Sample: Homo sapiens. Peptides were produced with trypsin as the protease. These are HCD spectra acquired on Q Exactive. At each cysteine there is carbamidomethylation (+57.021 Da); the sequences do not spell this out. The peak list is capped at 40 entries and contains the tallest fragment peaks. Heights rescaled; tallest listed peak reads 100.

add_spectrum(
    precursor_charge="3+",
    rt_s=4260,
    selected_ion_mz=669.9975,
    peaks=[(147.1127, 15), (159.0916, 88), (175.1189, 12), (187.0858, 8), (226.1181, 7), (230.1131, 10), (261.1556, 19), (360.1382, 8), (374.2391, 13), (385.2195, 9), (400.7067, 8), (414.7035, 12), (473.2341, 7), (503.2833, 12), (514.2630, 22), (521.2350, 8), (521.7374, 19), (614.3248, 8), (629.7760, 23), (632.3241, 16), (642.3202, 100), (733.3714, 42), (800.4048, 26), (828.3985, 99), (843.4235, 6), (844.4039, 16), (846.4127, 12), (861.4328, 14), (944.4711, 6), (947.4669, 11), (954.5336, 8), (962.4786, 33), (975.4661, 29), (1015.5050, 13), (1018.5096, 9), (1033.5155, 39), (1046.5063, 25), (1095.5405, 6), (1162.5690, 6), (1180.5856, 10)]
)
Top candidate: REVEQWFATQTEELNK
Probability correct: 99%
Modified residues: none; Precursor error: +0.4 ppm; Matched intensity: 87%; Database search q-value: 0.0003; Order not shown by the fragments: R1-V3
Fragment assignments: y1 (147.1127), y2 (261.1556), y3 (374.2391), y4 (503.2833), y5 (632.3241), y6 (733.3714), y7 (861.4328), y8 (962.4786), y9 (1033.5155), y10 (1180.5856), b3 (385.2195), b4 (514.2630), b5 (642.3202), b6 (828.3985), b6 2+ (414.7035), b7 (975.4661), b8 (1046.5063), y7-H2O (843.4235), y7-NH3 (844.4039), y8-H2O (944.4711), y8-NH3 2+ (473.2341), y9-H2O (1015.5050), y10-H2O (1162.5690), a5 (614.3248), a6 (800.4048), a7 (947.4669), a8 (1018.5096), internal-TQ (230.1131), internal-TEE (360.1382), imm W (159.0916)